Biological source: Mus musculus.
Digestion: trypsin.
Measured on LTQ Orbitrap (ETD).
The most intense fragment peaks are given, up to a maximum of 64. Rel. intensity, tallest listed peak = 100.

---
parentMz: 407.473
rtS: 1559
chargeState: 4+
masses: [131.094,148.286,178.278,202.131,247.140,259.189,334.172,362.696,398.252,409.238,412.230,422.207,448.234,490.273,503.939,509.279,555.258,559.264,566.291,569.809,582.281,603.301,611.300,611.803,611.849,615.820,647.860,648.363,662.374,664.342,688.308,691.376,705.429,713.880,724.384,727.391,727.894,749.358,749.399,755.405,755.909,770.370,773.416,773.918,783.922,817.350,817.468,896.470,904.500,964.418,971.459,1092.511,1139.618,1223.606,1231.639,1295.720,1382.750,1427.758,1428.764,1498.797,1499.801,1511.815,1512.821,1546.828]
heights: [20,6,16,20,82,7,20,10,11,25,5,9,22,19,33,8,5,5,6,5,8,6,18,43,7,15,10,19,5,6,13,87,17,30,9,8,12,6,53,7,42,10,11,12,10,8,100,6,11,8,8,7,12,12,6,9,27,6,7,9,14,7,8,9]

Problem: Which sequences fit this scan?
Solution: TQSRHPSQPPPVPAK, 0.99

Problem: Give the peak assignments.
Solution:
817.468,z8
691.376,z13(2+)
247.140,c2
749.399,c14(2+)
503.939,z14(3+)
713.880,c13(2+)
1382.750,z13+1
409.238,z8(2+)
202.131,z2
131.094,z1
334.172,c3
490.273,c4
705.429,y7
615.820,c11(2+)
1139.618,z11+1
398.252,z4
904.500,z9
362.696,c6(2+)
647.860,z12(2+)
724.384,c6
1295.720,z12+1
755.405,z14(2+)
569.809,z11(2+)

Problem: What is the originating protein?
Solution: SAM and SH3 domain-containing protein 1 (Sash1, P59808), residues 967 to 981.